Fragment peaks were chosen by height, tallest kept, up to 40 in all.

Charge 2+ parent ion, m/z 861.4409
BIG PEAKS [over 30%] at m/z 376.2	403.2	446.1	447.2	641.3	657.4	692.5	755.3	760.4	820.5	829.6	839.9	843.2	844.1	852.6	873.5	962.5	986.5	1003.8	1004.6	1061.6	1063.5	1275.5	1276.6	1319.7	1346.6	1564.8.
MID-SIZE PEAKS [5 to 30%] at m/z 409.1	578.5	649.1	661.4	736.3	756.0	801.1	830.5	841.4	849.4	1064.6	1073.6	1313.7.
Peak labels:
y3	403.2
y5	649.1
y6	736.3
y7	849.4
y8	962.5
y9	1061.6
y11	1276.6
b4	661.4
b5	760.4
b6	873.5
b7	986.5
b8	1073.6
b10	1319.7
precursor-H2O 2+	852.6
Assignment: [+229.1629]-SETNVILSMDNNR 99%
Modifications: a TMT 6/10/11-plex tag on the N-terminus | Molecular formula: C67[13C]4H121N20[15N]O26S | Calculated monoisotopic mass: 1720.8617 Da | Precursor mass error: +3.2 ppm | Matched intensity: 40% | Bond coverage: 7 of 12 | Protein match: Keratin, type II cytoskeletal 1 (KRT1, P04264) | Residues: 331-343 | Organism: Homo sapiens | Neutral mass: 1720.867 Da

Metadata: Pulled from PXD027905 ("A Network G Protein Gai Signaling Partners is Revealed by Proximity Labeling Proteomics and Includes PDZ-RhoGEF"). In terms of species, the sample is from Homo sapiens. Digestion of the proteins employed trypsin. Instrument: Orbitrap Fusion (fragmentation by CID). Low-resolution MS/MS; allow 0.5 m/z on fragment masses.